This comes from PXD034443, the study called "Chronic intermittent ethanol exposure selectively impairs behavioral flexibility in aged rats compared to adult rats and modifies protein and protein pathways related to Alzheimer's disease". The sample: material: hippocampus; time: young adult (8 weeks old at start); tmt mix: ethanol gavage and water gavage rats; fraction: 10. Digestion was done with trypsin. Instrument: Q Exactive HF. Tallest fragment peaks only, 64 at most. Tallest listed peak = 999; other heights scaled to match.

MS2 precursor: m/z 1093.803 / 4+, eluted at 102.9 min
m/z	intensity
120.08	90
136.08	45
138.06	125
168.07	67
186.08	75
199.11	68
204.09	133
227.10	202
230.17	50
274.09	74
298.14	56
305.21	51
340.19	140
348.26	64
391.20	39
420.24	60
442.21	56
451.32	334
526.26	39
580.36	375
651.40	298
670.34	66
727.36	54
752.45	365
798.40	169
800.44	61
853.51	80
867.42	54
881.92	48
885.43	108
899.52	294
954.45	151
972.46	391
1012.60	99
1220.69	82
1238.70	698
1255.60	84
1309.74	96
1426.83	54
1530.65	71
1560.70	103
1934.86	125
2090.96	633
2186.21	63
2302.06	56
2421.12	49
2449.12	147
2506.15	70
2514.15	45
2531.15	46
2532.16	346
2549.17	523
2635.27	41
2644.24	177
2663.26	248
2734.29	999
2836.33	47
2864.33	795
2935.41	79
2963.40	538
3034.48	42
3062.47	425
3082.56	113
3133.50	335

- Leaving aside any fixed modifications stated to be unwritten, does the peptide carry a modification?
  Yep: a TMTpro tag on the N-terminus, carbamidomethylation on C10 and a TMTpro tag on K33.

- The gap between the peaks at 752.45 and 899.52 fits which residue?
  Measured gap 147.07 versus residue mass 147.07: a match to phenylalanine (F).

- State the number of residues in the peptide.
  Its length is 33 residues.

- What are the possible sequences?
  (tmtpro)-DSYGASSPWC(cam)DYQLRPNFTIAMVVAPELFTAEK(tmtpro)
Chance of being right: 99%

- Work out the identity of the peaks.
  imm(F) 120.08 | imm(Y) 136.08 | int PE-CO 199.11 | int PE 227.10 | int APE 298.14 | whole tag 305.21 | int PEL 340.19 | b(1) 420.24 | y(1) 451.32 | y(2) 580.36 | y(3) 651.40 | b(3) 670.34 | b(4) 727.36 | y(4) 752.45 | b(5) 798.40 | b(6)-H2O 867.42 | b(6) 885.43 | y(5) 899.52 | b(7)-H2O 954.45 | b(7) 972.46 | y(6) 1012.60 | y(8)-H2O 1220.69 | y(8) 1238.70 | b(9) 1255.60 | y(9) 1309.74 | b(11) 1530.65 | b(14) 1934.86 | b(15) 2090.96 | b(17) 2302.06 | a(18) 2421.12 | b(18) 2449.12 | b(19)-H2O 2532.16 | a(20) 2635.27 | b(20) 2663.26 | b(21) 2734.29

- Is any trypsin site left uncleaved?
  Missed cleavages: none.

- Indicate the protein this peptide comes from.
  Glycogen debranching enzyme (Agl, A6HVA9), residues 1364 to 1396.

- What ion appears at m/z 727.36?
  m/z 727.36 corresponds to b(4), i.e. the first 4 residues (DSYG), charge 1+.

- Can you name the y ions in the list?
  y1, y2, y3, y4, y5, y6, y8 and y9.